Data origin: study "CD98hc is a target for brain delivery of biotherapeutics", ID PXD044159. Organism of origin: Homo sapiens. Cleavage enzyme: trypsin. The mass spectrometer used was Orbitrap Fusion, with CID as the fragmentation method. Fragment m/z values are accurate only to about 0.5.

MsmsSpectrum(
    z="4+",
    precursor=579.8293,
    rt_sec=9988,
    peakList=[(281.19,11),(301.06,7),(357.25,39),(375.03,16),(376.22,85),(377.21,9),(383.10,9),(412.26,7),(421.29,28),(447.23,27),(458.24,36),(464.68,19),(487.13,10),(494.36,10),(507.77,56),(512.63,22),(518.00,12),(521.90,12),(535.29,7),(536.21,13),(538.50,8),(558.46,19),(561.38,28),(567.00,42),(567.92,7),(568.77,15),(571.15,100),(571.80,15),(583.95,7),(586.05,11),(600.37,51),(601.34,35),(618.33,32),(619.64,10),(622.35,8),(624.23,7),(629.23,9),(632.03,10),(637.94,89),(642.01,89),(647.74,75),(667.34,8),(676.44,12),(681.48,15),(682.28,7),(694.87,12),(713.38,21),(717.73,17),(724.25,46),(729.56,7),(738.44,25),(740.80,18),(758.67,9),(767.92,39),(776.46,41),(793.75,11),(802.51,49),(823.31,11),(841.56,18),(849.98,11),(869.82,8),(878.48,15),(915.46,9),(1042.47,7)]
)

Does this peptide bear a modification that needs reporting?
Yes. To be listed: a TMT 6/10/11-plex tag on the N-terminus and a TMT 6/10/11-plex tag on K17.

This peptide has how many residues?
Peptide length = 17 residues.

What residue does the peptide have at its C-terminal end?
K (lysine).

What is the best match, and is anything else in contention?
[TMT6plex]-EQLLQSNPVLEAFGNAK[TMT6plex] (99%)

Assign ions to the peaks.
637.94 -> y10++; 376.22 -> y1; 600.37 -> b3 or y4-H2O; 802.51 -> y13++; 776.46 -> b12++; 618.33 -> y4; 561.38 -> y3 or b8-H2O++; 447.23 -> y2; 738.44 -> y12++; 713.38 -> b4; 740.80 -> b11++; 878.48 -> b14++; 676.44 -> b10++; 694.87 -> y11++; 281.19 -> y3++; 849.98 -> b13++ or y14-H2O++; 487.13 -> b2; 377.21 -> y1 13C; 915.46 -> y15++; 667.34 -> b10-H2O++; 729.56 -> y12-H2O++; 1042.47 -> b7

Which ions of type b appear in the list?
b2, b4, b7, b10, b11, b12 and b14.

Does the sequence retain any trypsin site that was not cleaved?
No missed cleavages.

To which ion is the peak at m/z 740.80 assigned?
The ion at m/z 740.80 is b11++, corresponding to the first 11 residues (EQLLQSNPVLE), charge 2+.